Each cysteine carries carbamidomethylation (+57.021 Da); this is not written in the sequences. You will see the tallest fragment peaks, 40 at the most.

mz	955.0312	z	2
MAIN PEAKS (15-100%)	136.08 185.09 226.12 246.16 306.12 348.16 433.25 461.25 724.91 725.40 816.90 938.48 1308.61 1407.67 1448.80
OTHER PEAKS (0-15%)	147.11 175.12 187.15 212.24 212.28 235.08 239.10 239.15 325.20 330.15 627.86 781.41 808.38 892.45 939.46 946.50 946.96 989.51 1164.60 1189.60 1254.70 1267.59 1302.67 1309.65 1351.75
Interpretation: SPYIPPHAALCLEVTLK
Probability: 0.90
Modified residues: only the fixed ones
Theoretical neutral mass: 1908.0179 Da
Precursor error: +15.7 ppm
Backbone bonds with an ion: 6 of 16
Protein: Peptidyl-prolyl cis-trans isomerase FKBP8 (FKBP8, Q14318)
Position in protein: 185-201
Species: Homo sapiens
Assignments: y13^2 724.91, y13 1448.80, b3 348.16, immonium Y 136.08, b4 461.25, b2 185.09, a4 433.25, y11 1254.70, y1 147.11, y12 1351.75, prec-NH3^2 946.50, b11-H2O 1189.60, b3-H2O 330.15, b12-H2O 1302.67, y11^2 627.86

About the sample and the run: Sample source (organism): Homo sapiens. Recorded for this sample: strain: HK-2; material: cells; treatment: sodium oxalate. Proteolysis was carried out with trypsin. Acquired on Q Exactive with HCD.